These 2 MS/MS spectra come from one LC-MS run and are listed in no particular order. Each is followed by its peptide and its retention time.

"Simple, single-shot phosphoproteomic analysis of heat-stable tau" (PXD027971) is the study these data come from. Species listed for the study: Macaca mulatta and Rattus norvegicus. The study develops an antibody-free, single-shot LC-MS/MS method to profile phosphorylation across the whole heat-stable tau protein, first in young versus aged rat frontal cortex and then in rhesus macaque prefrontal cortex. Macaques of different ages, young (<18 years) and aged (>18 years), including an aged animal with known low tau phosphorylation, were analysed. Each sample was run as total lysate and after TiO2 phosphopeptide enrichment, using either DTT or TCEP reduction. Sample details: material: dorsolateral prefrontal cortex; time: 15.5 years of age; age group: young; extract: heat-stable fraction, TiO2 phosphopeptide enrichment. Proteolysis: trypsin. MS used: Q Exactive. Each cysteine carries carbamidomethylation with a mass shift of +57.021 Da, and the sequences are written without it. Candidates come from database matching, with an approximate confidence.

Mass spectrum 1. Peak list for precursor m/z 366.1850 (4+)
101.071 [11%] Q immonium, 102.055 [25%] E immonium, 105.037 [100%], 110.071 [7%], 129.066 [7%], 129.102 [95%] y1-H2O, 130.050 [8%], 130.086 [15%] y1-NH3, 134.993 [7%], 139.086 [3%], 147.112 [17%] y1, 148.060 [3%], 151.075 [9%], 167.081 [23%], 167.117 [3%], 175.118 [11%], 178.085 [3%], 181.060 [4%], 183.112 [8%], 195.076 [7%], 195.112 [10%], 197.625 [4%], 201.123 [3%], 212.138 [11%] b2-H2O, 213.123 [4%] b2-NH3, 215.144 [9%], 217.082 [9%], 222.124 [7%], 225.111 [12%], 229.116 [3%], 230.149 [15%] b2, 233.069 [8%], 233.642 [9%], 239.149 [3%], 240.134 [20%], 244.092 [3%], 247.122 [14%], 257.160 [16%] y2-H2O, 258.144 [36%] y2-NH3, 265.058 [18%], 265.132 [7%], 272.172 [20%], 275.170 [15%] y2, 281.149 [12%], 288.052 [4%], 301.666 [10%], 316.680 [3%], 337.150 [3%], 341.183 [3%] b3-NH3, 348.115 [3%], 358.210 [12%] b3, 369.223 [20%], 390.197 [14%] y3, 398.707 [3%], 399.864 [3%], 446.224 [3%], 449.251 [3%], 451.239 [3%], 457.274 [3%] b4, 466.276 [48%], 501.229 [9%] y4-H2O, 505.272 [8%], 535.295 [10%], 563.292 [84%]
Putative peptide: TKQVEKNDEDQK (very strong, 99%)
tR = 45.7 min

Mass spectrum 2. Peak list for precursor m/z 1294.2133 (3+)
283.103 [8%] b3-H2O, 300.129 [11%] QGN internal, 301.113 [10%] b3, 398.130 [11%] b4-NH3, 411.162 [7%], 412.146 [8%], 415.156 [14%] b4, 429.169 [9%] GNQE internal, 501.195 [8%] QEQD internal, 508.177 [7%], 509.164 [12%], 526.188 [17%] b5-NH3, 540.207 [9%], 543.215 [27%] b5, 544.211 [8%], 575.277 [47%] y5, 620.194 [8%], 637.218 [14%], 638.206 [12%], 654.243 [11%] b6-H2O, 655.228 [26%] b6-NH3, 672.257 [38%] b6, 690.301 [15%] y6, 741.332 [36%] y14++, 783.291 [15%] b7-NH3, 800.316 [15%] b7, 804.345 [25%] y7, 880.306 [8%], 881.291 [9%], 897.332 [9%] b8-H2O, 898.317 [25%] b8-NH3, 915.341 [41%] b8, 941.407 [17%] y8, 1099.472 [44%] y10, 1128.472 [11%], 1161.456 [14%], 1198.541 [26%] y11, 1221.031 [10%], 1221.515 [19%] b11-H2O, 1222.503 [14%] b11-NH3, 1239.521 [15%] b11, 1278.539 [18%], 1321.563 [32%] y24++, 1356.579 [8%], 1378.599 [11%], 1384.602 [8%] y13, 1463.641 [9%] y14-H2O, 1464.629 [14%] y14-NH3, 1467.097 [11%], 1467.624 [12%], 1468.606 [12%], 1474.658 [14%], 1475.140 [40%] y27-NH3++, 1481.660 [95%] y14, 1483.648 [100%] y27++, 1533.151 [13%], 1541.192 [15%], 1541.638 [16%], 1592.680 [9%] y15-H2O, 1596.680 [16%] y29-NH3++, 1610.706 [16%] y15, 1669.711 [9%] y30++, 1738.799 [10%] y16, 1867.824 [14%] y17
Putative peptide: DQGNQEQDPNISNGEEEEEKEPGEVGTHNDNQEGK (very strong, 99%)
tR = 73.0 min